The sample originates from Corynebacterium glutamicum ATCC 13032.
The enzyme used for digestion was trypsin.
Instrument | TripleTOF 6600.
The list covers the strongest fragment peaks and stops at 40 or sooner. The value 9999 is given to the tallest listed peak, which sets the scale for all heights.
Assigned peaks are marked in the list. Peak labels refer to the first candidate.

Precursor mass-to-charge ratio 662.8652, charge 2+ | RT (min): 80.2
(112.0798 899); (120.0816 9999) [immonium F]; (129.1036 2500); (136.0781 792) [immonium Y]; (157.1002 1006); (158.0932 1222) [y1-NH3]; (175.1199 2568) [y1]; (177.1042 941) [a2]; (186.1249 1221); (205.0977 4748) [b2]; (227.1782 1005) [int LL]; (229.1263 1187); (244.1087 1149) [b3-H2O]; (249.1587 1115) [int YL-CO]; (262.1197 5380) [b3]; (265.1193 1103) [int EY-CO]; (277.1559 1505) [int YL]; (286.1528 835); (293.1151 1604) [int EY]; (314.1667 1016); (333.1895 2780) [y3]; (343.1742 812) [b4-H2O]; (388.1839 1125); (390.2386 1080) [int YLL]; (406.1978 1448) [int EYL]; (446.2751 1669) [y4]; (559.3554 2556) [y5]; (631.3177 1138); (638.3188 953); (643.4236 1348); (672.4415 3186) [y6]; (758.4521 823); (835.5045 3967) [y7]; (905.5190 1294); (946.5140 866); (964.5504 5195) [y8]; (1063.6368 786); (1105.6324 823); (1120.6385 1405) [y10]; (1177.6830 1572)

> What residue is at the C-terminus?
R, arginine.

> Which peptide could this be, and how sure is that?
FGGVEYLLLSAR - 0.99

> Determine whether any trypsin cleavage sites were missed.
None were missed.

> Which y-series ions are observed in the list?
y1, y3, y4, y5, y6, y7, y8 and y10.

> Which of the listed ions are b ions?
b2 and b3.

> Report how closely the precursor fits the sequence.
The mass error is -2.1 ppm, as the calculated m/z is 662.8666.